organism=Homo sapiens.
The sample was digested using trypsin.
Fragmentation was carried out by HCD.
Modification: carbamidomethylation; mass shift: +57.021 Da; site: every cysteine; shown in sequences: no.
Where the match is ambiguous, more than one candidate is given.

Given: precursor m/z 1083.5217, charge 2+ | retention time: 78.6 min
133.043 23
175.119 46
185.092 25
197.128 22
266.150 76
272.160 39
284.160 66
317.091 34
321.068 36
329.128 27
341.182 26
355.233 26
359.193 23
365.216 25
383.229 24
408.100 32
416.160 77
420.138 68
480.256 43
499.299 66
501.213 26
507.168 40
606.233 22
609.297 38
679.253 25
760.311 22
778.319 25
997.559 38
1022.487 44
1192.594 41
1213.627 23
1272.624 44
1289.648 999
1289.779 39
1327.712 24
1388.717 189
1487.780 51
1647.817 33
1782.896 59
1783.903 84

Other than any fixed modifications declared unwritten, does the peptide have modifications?
No.

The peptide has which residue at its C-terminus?
The residue is arginine (R).

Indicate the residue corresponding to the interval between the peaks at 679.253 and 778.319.
The gap comes to 99.066. The residue that fits is valine (V), residue mass 99.068.

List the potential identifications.
SALSCCVVPGLANVEEYAAR - 99%

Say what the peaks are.
imm C(cam) at 133.043; y1 at 175.119; b3 at 272.160; internal-CC at 321.068; b4-H2O at 341.182; b4 at 359.193; internal-SCC at 408.100; internal-CCV at 420.138; y4 at 480.256; b5-H2O at 501.213; internal-SCCV at 507.168; y5 at 609.297; b6 at 679.253; b7-H2O at 760.311; b7 at 778.319; y9 at 1022.487; y11 at 1192.594; y12-NH3 at 1272.624; y12 at 1289.648; y13 at 1388.717; y14 at 1487.780; y15 at 1647.817
Probable second peptide in the scan: VPSVPETELTDQAWLPAGVR, charge 2, m/z 1083.07; its peaks: b2 at 197.128; b3 at 284.160; b4 at 383.229; y5 at 499.299; y9 at 997.559; y11 at 1213.627; y16 at 1782.896